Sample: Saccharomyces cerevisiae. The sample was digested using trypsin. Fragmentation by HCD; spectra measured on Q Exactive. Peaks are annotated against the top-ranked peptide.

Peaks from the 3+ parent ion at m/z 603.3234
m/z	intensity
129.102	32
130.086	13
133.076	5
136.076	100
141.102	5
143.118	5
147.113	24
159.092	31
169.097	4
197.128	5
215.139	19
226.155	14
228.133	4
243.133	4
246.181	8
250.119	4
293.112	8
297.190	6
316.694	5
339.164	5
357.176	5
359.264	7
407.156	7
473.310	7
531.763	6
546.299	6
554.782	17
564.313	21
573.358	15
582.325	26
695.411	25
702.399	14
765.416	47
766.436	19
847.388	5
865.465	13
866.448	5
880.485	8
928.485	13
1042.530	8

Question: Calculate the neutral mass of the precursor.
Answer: From (m/z − 1.00728) × 3 we get 1806.948 Da.

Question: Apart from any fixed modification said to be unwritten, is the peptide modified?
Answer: None to report.

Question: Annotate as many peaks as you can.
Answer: [(147.113, "y1 +K"), (246.181, "y2 +V"), (359.264, "y3 +L"), (473.310, "y4 +N"), (765.416, "y6 +YE"), (928.485, "y7 +Y"), (1042.530, "y8 +N"), (169.097, "b2 +AP"), (297.190, "b3 +K"), (582.325, "b6 +PST"), (695.411, "b7 +L"), (766.436, "b8 +A"), (880.485, "b9 +N"), (129.102, "y1-H2O"), (130.086, "y1-NH3"), (564.313, "b6-H2O"), (141.102, "a2"), (197.128, "int TL-H2O"), (215.139, "int TL"), (226.155, "int PK"), (228.133, "int NL"), (293.112, "int YE"), (339.164, "int ENL-H2O"), (357.176, "int ENL"), (407.156, "int YEN"), (136.076, "immonium Y")]

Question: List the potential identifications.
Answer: APKPSTLANYYENLVK
Estimated probability: 0.99

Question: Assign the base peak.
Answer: The peak at m/z 136.076 is assigned to immonium Y, which represents the immonium ion of tyrosine.

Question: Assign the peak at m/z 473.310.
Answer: m/z 473.310 = y4; the last 4 residues (NLVK), charge 1+.